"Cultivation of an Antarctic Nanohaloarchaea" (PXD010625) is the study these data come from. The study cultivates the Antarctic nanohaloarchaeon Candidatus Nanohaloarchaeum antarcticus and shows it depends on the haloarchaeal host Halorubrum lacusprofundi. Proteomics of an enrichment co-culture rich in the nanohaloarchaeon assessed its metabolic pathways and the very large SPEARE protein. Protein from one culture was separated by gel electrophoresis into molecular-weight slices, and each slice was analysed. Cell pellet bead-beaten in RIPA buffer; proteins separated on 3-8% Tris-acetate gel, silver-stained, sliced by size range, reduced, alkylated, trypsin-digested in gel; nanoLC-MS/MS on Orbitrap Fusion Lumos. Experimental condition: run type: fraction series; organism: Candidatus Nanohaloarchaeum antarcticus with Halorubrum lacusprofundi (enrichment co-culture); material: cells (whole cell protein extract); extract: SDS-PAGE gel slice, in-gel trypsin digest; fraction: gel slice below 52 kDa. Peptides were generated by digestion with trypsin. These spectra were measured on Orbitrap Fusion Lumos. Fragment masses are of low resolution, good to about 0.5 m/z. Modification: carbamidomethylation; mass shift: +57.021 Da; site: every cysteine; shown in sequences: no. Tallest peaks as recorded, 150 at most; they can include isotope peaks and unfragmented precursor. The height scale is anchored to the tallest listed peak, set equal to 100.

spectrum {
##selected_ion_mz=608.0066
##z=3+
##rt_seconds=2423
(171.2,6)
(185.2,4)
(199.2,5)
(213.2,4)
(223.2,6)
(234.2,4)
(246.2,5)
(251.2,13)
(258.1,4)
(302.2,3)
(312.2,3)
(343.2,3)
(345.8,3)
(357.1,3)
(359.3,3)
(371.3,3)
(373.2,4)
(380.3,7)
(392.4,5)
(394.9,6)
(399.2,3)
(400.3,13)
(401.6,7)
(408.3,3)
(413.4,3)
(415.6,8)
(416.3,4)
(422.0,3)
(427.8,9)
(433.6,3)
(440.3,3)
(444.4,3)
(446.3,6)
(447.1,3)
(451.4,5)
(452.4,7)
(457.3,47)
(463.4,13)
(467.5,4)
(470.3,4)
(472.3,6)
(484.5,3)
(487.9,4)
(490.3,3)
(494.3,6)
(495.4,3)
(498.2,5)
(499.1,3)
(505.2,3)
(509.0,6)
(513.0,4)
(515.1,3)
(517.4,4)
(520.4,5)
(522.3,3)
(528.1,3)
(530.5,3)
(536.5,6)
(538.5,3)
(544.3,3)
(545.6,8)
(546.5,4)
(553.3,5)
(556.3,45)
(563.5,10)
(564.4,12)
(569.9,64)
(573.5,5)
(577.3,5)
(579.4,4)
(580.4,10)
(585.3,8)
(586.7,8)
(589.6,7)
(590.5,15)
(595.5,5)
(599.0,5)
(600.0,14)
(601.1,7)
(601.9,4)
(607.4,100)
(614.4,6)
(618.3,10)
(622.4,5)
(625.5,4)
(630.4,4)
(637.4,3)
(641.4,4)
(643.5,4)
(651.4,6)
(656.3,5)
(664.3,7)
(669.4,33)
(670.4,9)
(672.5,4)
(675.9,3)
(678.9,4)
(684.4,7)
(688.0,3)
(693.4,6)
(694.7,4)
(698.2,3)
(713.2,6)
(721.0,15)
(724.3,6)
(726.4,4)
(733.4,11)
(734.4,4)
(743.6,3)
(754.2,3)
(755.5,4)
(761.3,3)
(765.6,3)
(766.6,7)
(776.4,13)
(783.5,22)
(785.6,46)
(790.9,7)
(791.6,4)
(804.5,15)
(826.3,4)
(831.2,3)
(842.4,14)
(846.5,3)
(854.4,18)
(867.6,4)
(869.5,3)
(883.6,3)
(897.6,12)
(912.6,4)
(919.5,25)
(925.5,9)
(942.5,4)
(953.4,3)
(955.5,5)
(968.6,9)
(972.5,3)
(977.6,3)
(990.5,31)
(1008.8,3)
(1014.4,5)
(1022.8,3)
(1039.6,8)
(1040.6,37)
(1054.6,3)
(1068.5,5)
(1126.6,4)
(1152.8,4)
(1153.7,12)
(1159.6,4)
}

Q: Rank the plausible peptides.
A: VVADADVLAADLLVGGPAR
Confidence: 0.99

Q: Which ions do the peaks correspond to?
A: 246.2 = y2; 343.2 = y3; 400.3 = y4; 457.3 = y5; 556.3 = y6; 669.4 = y7; 897.6 = y9; 968.6 = y10; 1039.6 = y11; 199.2 = b2; 783.5 = b8; 427.8 = b9^2; 925.5 = b10; 463.4 = b10^2; 1040.6 = b11; 1153.7 = b12; 553.3 = b6-H2O; 171.2 = a2

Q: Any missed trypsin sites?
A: There are none.

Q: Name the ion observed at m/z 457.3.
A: m/z 457.3: y5, the last 5 residues (GGPAR), charge 1+.

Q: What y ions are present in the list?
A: y2, y3, y4, y5, y6, y7, y9, y10 and y11.

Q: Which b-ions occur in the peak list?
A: b2, b8, b9, b10, b11 and b12.